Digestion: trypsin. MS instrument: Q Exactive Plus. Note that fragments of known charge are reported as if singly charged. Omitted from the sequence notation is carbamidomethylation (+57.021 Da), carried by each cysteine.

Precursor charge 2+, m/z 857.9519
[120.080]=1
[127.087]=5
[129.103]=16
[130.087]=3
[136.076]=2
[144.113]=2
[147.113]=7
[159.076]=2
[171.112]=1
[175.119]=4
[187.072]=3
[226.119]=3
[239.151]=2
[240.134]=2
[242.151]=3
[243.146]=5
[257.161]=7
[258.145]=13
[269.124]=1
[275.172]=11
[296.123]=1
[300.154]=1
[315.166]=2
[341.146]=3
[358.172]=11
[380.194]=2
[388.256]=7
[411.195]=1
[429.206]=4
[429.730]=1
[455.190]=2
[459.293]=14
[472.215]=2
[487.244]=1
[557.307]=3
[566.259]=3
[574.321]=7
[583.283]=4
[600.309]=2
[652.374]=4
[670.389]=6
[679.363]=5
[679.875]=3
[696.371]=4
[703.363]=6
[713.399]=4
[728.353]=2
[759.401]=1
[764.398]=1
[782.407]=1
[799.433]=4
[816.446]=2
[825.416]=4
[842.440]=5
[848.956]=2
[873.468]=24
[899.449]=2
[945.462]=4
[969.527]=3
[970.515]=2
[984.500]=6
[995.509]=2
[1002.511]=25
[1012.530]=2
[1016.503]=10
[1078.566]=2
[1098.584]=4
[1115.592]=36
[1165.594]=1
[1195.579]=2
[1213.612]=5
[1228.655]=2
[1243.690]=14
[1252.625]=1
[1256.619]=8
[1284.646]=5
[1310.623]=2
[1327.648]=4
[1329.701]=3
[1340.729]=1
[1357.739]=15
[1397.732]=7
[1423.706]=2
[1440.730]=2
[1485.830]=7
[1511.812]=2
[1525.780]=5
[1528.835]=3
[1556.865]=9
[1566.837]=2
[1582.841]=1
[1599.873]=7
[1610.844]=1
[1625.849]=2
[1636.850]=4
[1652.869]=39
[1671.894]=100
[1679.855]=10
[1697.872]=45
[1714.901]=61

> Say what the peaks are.
y1 at 147.113, y2 at 275.172, y3 at 388.256, y4 at 459.293, y5 at 574.321, y6 at 703.363, y7 at 816.446, y8 at 873.468, y9 at 1002.511, y10 at 1115.592, y11 at 1243.690, y12 at 1357.739, y13 at 1528.835, y14 at 1599.873, b2 at 187.072, b3 at 358.172, b4 at 472.215, b5 at 600.309, b6 at 713.399, b7 at 842.440, b11 at 1256.619, b12 at 1327.648, b13 at 1440.730, y1-H2O at 129.103, y1-NH3 at 130.087, y2-H2O at 257.161, y2-NH3 at 258.145, y9-H2O at 984.500, y13-NH3 at 1511.812, y14-NH3 at 1582.841, b3-NH3 at 341.146, b4-NH3 at 455.190, b5-NH3 at 583.283, b6-NH3 at 696.371, b7-NH3 at 825.416, b9-NH3 at 995.509, b12-NH3 at 1310.623, b13-NH3 at 1423.706, a2 at 159.076, precursor at 1714.901, int(GL) at 171.112, int(LQ) at 242.151, int(AK(carb)) at 243.146, int(LEG) at 300.154

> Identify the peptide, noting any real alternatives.
DAK(carb)NKLEGLEDALQK
Confidence: fairly high

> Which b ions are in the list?
b2, b3, b4, b5, b6, b7, b11, b12 and b13.